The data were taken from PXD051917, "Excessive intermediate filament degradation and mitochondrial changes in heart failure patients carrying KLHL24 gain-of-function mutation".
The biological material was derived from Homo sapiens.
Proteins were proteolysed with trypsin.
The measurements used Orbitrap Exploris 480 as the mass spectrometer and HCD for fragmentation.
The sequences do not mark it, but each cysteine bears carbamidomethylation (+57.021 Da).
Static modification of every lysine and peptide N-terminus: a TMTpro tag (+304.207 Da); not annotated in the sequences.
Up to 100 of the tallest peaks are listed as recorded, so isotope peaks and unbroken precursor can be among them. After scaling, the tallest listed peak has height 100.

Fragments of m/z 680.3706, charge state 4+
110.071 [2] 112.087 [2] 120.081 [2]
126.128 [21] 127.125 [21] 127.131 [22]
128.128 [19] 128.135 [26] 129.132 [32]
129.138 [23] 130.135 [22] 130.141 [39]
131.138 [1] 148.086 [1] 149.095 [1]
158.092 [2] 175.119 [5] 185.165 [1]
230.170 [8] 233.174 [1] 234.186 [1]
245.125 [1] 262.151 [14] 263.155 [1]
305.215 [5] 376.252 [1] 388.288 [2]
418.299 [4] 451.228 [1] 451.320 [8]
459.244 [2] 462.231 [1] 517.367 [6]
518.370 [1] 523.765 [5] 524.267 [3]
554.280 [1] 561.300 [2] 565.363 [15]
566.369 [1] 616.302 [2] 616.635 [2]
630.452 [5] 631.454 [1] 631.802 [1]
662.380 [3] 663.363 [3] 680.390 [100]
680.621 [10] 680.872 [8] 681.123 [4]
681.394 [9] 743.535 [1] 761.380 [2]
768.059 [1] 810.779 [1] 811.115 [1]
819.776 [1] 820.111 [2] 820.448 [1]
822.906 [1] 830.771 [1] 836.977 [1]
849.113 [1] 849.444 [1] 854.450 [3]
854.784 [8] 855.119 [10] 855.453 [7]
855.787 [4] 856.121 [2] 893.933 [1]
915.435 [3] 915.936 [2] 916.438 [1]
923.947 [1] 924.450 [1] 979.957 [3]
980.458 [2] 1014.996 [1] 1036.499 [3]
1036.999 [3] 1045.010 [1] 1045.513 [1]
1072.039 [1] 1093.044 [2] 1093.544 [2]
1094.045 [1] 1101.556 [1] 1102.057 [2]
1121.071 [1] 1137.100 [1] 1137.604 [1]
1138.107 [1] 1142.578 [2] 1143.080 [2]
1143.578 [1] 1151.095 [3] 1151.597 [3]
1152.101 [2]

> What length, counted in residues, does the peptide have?
21 amino acid residues.

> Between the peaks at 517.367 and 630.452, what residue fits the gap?
The observed gap, 113.085, agrees with the residue mass of leucine or isoleucine (L/I), 113.084.

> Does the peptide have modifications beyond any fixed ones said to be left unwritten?
No, there is none to report.

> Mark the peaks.
175.119 y1 | 262.151 y2 | 462.231 y4 | 561.300 y5 | 761.380 y7 | 459.244 y8^2 | 523.765 y9^2 | 631.802 y11^2 | 554.280 y14^3 | 923.947 y16^2 | 616.302 y16^3 | 1045.010 y18^2 | 1101.556 y19^2 | 1151.095 y20^2 | 418.299 b1 | 517.367 b2 | 630.452 b3 | 743.535 b4 | 836.977 b12^2 | 819.776 b19^3 | 158.092 y1-17 | 245.125 y2-17 | 915.435 y16-17^2 | 979.957 y17-17^2 | 1036.499 y18-17^2 | 1093.044 y19-17^2 | 1142.578 y20-17^2 | 112.087 imm(R-17) | 305.215 whole tag | 126.128 tag reporter | 127.125 tag reporter | 127.131 tag reporter | 128.128 tag reporter | 128.135 tag reporter | 129.132 tag reporter | 129.138 tag reporter | 130.135 tag reporter | 130.141 tag reporter | 131.138 tag reporter | 263.155 y2 13C | 518.370 b2 13C | 524.267 y9^2 13C | 616.635 y16^3 13C | 631.454 b3 13C | 820.111 b19^3 13C | 820.448 b19^3 13C2 | 915.936 y16-17^2 13C | 916.438 y16-17^2 13C2 | 924.450 y16^2 13C | 980.458 y17-17^2 13C | 1036.999 y18-17^2 13C | 1045.513 y18^2 13C | 1093.544 y19-17^2 13C | 1094.045 y19-17^2 13C2 | 1102.057 y19^2 13C | 1143.080 y20-17^2 13C | 1143.578 y20-17^2 13C2 | 1151.597 y20^2 13C | 1152.101 y20^2 13C2

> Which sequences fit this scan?
LVILEGELERSEERAEVAESR - very strong